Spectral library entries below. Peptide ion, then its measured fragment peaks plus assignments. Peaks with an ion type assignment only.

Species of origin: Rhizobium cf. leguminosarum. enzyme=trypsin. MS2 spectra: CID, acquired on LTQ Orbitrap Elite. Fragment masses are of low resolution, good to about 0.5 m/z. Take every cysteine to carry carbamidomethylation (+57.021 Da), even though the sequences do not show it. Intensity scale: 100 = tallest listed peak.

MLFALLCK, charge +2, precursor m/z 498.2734
216.92 28 a2
244.92 27 b2
307.00 6 y2
376.09 7 y6²⁺
392.03 11 b3
393.10 3 b3 isotope
420.17 11 y3
421.14 1 y3 isotope
432.62 2 y7²⁺
463.15 7 b4
489.25 6 prec-H2O²⁺
533.19 12 y4
534.13 3 y4 isotope
576.21 7 b5
577.15 1 b5 isotope
604.22 20 y5
605.13 5 y5 isotope
672.29 4 b6-NH3
673.30 1 b6-NH3 isotope
689.33 6 b6
690.21 1 b6 isotope
751.35 100 y6
752.34 32 y6 isotope
849.39 2 b7
850.46 1 b7 isotope
864.39 6 y7
865.34 3 y7 isotope
Conf.: 99%

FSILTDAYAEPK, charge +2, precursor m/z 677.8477
216.90 5 b2-H2O
234.89 10 b2
243.97 21 y2
329.98 31 b3-H2O
348.01 11 b3
354.99 15 y3-H2O
372.99 10 y3
433.14 10 a4
443.11 4 b4-H2O
444.16 15 y4
461.14 18 b4
544.17 10 b5-H2O
545.24 4 b5-H2O isotope
551.64 16 y10-H2O²⁺
560.68 23 y10²⁺
562.20 7 b5
607.17 19 y5
668.69 45 prec-H2O²⁺
730.20 6 b7-H2O
793.28 43 y7
794.20 15 y7 isotope
893.28 8 b8-H2O
894.29 100 y8
895.28 27 y8 isotope
911.35 5 b8
964.37 12 b9-H2O
982.36 15 b9
983.38 5 b9 isotope
989.45 4 y9-H2O
1007.37 54 y9
1008.37 24 y9 isotope
1093.46 9 b10-H2O
1111.37 22 b10
1112.46 5 b10 isotope
1120.45 25 y10
1121.45 5 y10 isotope
Conf.: 99%

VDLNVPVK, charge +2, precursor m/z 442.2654
146.97 4 y1
186.92 11 a2
214.92 30 b2
328.02 9 b3
335.13 5 y6²⁺
343.15 44 y3
414.17 3 a4
424.16 8 b4-H2O
433.24 28 prec-H2O²⁺
513.20 2 a5
524.19 7 b5-NH3
541.21 13 b5
542.20 5 b5 isotope
556.26 29 y5
557.22 10 y5 isotope
669.36 100 y6
670.36 39 y6 isotope
719.37 4 b7-H2O
737.36 7 b7
738.20 2 b7 isotope
784.39 31 y7
785.36 12 y7 isotope
Conf.: 99%